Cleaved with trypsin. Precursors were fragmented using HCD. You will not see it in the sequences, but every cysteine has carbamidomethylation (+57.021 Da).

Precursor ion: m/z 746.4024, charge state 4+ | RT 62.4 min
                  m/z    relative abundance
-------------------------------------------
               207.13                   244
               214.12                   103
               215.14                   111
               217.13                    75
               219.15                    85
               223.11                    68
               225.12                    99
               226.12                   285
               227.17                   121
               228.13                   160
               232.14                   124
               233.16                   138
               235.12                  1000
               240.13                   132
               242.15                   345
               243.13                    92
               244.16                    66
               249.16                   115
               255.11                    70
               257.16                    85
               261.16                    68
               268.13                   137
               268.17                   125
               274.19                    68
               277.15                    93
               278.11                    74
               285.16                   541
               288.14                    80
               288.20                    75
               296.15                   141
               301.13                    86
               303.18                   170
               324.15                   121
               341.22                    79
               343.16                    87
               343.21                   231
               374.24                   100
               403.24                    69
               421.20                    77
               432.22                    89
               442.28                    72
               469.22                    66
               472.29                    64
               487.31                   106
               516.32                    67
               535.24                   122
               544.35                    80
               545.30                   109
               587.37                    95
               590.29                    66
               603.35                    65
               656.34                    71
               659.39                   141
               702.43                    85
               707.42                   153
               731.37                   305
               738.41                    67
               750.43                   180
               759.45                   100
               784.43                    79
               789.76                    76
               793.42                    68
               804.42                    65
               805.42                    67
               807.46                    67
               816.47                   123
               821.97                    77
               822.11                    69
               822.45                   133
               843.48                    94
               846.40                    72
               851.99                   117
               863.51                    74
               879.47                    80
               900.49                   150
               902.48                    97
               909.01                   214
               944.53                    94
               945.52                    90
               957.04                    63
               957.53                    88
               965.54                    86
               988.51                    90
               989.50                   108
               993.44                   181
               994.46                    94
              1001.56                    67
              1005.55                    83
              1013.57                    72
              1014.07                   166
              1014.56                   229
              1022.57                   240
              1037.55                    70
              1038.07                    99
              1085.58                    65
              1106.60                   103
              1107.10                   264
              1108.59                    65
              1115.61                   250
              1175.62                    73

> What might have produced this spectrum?
  NGIYAPHWNINANSLLYVIRGEGRVR [99%]

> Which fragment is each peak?
274.19 (y2), 487.31 (y4), 244.16 (y4^2), 659.39 (y11^2), 759.45 (y13^2), 816.47 (y14^2), 851.99 (y15^2), 909.01 (y16^2), 965.54 (y17^2), 1022.57 (y18^2), 1115.61 (y19^2), 822.11 (y21^3), 285.16 (b3), 656.34 (y6-NH3), 707.42 (y12-NH3^2), 807.46 (y14-H2O^2), 843.48 (y15-NH3^2), 900.49 (y16-NH3^2), 957.04 (y17-NH3^2), 1013.57 (y18-H2O^2), 1014.07 (y18-NH3^2), 1106.60 (y19-H2O^2), 1107.10 (y19-NH3^2), 268.13 (b3-NH3), 1175.62 (b21-NH3^2), 257.16 (a3), 421.20 (internal PHW), 469.22 (internal YAPH), 535.24 (internal PHWN), 822.45 (y21^3 M+1), 957.53 (y17-NH3^2 M+1), 1014.56 (y18-NH3^2 M+1)

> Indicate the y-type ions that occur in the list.
y2, y4, y11, y13, y14, y15, y16, y17, y18, y19 and y21.

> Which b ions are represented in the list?
b3.

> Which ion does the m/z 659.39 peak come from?
m/z 659.39: y11^2, the last 11 residues (LYVIRGEGRVR), charge 2+.

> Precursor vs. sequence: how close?
Expected m/z 746.4007; deviation +2.3 ppm.